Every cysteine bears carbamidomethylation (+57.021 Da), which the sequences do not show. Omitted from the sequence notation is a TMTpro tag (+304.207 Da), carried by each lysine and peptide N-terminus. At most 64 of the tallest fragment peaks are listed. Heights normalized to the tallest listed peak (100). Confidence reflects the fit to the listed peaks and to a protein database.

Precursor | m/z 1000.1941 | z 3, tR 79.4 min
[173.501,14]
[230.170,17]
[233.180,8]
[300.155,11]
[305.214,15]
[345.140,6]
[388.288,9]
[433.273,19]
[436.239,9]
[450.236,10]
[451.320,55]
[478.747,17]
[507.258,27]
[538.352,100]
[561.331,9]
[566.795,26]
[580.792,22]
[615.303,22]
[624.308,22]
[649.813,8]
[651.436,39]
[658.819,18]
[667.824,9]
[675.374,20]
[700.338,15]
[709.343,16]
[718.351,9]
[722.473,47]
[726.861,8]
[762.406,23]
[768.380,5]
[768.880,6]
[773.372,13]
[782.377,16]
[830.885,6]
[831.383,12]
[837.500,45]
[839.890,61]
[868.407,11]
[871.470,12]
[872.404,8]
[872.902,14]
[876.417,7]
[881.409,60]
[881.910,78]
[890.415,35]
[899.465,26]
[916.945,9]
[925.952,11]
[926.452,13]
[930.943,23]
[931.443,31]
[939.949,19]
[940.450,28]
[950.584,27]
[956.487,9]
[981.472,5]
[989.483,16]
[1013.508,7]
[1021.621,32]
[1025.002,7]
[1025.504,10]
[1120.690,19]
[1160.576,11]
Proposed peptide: QQNSHGGFSSTQDTVVALDALSK
Confidence: 99%
Mods: only the fixed ones; Elemental formula: C116[13C]14H210N32[15N]4O44; Monoisotopic mass: 2997.5653 Da; Backbone bonds with an ion: 22 of 22; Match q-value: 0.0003
Peak annotations: 451.320 (y1 +K); 538.352 (y2 +S); 651.436 (y3 +L); 722.473 (y4 +A); 837.500 (y5 +D); 950.584 (y6 +L); 1021.621 (y7 +A); 1120.690 (y8 +V); 433.273 (b1 +Q); 561.331 (b2 +Q); 675.374 (b3 +N); 762.406 (b4 +S); 899.465 (b5 +H); 450.236 (b5(2+)); 956.487 (b6 +G); 478.747 (b6(2+)); 1013.508 (b7 +G); 507.258 (b7(2+)); 1160.576 (b8 +F); 580.792 (b8(2+)); 624.308 (b9(2+) +S); 667.824 (b10(2+) +S); 718.351 (b11(2+) +T); 782.377 (b12(2+) +Q); 839.890 (b13(2+) +D); 890.415 (b14(2+) +T); 939.949 (b15(2+) +V); 989.483 (b16(2+) +V); 1025.002 (b17(2+) +A); 615.303 (b9-H2O(2+)); 658.819 (b10-H2O(2+)); 709.343 (b11-H2O(2+)); 773.372 (b12-H2O(2+)); 830.885 (b13-H2O(2+)); 831.383 (b13-NH3(2+)); 881.409 (b14-H2O(2+)); 930.943 (b15-H2O(2+)); 931.443 (b15-NH3(2+)); 871.470 (a5); 300.155 (int(ALD)); 345.140 (int(TQD)); 305.214 (tag ion); 881.910 (b14-H2O(2+) iso1); 940.450 (b15(2+) iso1); 1025.504 (b17(2+) iso1)

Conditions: Species sampled: Rattus norvegicus. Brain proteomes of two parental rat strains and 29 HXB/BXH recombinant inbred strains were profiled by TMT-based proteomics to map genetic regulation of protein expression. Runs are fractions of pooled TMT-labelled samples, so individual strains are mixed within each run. Sample conditions: material: whole brain. Protease used: trypsin. Tandem mass spectra were obtained on Orbitrap Fusion by means of HCD fragmentation.